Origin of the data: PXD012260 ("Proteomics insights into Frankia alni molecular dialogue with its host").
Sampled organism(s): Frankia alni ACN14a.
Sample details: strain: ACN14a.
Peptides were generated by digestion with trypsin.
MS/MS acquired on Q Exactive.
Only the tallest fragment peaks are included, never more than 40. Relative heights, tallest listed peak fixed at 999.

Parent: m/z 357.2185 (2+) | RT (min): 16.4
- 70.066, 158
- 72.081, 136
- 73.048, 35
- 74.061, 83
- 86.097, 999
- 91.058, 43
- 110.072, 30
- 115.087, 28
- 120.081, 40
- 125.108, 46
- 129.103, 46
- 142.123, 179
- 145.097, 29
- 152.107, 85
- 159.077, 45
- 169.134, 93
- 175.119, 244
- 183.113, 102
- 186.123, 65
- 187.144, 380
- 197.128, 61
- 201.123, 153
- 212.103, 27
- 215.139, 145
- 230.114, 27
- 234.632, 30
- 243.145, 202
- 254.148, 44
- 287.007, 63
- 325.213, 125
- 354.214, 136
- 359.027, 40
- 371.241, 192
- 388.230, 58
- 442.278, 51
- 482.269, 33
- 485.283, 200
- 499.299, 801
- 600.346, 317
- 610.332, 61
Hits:
  LTGAPVR (99%)
Modifications: none; Matched intensity: 69%; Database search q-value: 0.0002; Species: Frankia alni; Measured neutral mass: 712.422 Da
Fragment ions: 70.066 [P immonium]; 72.081 [V immonium]; 74.061 [T immonium]; 86.097 [L/I immonium]; 159.077 [internal TG]; 175.119 [y1]; 187.144 [a2]; 197.128 [b2-H2O]; 212.103 [internal TGA-H2O]; 215.139 [b2]; 230.114 [internal TGA]; 254.148 [b3-H2O]; 354.214 [y3-NH3]; 371.241 [y3]; 442.278 [y4]; 482.269 [y5-NH3]; 499.299 [y5]; 600.346 [y6]